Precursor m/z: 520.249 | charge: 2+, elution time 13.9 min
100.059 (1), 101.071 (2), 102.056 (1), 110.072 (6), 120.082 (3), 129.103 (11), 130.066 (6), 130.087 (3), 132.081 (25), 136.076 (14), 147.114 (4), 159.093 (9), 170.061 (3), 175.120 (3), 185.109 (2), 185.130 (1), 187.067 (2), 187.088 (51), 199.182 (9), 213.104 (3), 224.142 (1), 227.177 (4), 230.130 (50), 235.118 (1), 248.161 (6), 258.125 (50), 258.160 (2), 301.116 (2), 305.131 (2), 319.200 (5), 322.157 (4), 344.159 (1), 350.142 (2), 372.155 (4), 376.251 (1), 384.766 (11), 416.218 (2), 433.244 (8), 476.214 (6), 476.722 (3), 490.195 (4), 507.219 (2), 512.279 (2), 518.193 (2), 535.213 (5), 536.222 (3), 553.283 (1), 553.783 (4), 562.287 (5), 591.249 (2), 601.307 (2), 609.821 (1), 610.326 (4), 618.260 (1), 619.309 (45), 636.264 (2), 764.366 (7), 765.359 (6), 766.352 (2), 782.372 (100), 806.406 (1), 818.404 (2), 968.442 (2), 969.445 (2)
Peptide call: AWYGENATK, 0.99
Modifications: none; Calculated mass: 1038.4771 Da; Share of listed intensity explained: 63%; Protein match: Formate dehydrogenase, nitrate-inducible, major subunit (DEACI_2866, A0A8S0VXR2); Organism: Acididesulfobacillus acetoxydans; Precursor neutral mass: 1038.483 Da
Fragment matches: 102.056 [E immonium]; 129.103 [y(1)-H2O]; 130.087 [y(1)-NH3]; 136.076 [Y immonium]; 147.114 [y(1)]; 159.093 [W immonium]; 230.130 [a(2)]; 248.161 [y(2)]; 258.125 [b(2)]; 301.116 [internal GEN]; 319.200 [y(3)]; 372.155 [internal GENA]; 416.218 [y(4)-NH3]; 433.244 [y(4)]; 476.214 [y(8)-NH3 2+]; 562.287 [y(5)]; 619.309 [y(6)]; 764.366 [y(7)-H2O]; 782.372 [y(7)]

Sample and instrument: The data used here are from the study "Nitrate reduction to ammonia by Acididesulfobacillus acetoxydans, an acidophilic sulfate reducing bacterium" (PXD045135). The sample derives from Acididesulfobacillus acetoxydans. Recorded for this sample: strain: DSM 29876; material: cells; medium: anoxic basal medium with glycerol and yeast extract; time: mid-exponential phase; treatment: nitrate as electron acceptor (20 mM nitrate). Enzyme: trypsin. How were the spectra acquired? On Orbitrap Exploris 480, using HCD.